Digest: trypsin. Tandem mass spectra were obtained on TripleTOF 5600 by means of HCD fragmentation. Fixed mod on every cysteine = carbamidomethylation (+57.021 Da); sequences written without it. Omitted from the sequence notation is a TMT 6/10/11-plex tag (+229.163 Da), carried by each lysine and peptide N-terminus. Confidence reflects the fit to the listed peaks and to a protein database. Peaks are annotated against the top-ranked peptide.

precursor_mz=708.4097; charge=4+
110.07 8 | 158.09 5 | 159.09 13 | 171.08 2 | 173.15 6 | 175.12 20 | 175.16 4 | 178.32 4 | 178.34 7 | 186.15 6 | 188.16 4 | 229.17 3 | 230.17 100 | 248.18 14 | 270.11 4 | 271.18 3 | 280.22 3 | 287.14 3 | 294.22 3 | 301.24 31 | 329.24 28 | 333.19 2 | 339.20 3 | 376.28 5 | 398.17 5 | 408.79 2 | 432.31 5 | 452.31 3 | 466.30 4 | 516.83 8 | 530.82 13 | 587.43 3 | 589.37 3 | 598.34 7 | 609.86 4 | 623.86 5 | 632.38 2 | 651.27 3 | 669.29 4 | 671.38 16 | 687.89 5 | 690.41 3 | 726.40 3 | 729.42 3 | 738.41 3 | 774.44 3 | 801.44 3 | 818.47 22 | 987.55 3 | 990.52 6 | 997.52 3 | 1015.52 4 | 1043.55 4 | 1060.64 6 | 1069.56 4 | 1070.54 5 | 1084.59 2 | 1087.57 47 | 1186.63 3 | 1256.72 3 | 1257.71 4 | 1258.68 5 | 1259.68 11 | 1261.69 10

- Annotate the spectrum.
  175.12 (y1) | 333.19 (y3) | 671.38 (y6) | 1256.72 (y9) | 587.43 (b1) | 294.22 (b1 2+) | 466.30 (b5 2+) | 1060.64 (b6) | 530.82 (b6 2+) | 623.86 (b7 2+) | 687.89 (b8 2+) | 738.41 (b9 2+) | 158.09 (y1-NH3) | 729.42 (b9-H2O 2+) | 159.09 (imm. W) | 230.17 (cleaved tag) | 1257.71 (y9 isotope)

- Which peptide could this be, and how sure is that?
  KVGTSEWQTVNNKPIQGTR
Probability correct: 99%

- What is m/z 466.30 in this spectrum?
  m/z 466.30: b5 2+, the first 5 residues (KVGTS), charge 2+.

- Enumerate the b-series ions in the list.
  b1, b5, b6, b7, b8 and b9.

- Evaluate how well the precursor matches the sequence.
  The error is +1.0 ppm relative to the theoretical m/z of 708.4090.

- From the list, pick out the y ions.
  y1, y3, y6 and y9.